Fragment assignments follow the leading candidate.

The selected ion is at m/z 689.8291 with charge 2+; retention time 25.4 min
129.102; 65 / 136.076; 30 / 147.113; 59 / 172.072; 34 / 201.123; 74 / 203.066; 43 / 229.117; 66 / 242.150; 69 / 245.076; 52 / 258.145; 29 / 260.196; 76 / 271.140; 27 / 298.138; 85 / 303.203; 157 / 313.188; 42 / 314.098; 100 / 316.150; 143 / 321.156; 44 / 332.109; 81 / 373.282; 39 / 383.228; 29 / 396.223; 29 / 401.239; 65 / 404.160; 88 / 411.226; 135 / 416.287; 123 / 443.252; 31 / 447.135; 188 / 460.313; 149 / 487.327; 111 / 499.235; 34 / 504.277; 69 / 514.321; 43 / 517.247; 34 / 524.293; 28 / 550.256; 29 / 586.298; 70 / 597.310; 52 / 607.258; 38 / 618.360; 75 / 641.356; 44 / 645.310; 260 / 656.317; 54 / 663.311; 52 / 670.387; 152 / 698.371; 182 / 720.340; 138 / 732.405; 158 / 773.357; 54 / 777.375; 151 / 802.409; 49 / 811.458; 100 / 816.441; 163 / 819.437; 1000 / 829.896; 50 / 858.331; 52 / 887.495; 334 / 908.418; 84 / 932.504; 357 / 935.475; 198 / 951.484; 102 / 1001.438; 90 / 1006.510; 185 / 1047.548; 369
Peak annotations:
m/z 147.11: y1
m/z 303.20: y3
m/z 416.29: y4
m/z 487.33: y5
m/z 618.36: y6
m/z 732.41: y7
m/z 819.44: y8
m/z 1047.55: y10
m/z 203.07: b2
m/z 332.11: b3
m/z 447.14: b4
m/z 129.10: y1-H2O
m/z 802.41: y8-NH3
m/z 314.10: b3-H2O
m/z 242.15: internal-AIG
m/z 298.14: internal-DIS-H2O
m/z 316.15: internal-DIS
m/z 404.16: internal-SNMA
Leading candidate: DSEDISNMAIGVK
Assignment confidence: 99%
Modified residues: none; Molecular formula: C56H95N15O23S; Monoisotopic mass: 1377.6446 Da; Precursor error: -0.7 ppm; Matched intensity: 42%; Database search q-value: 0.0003

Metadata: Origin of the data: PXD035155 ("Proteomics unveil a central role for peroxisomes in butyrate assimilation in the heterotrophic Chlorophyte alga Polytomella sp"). The sample was sourced from Polytomella sp. SAG 198.80. Experimental condition: strain: SAG 198.80; material: cells; medium: HBP medium with butyrate (1 gC/L); time: exponential growth phase. Proteins were proteolysed with trypsin. Mass spectrometer: Q Exactive HF.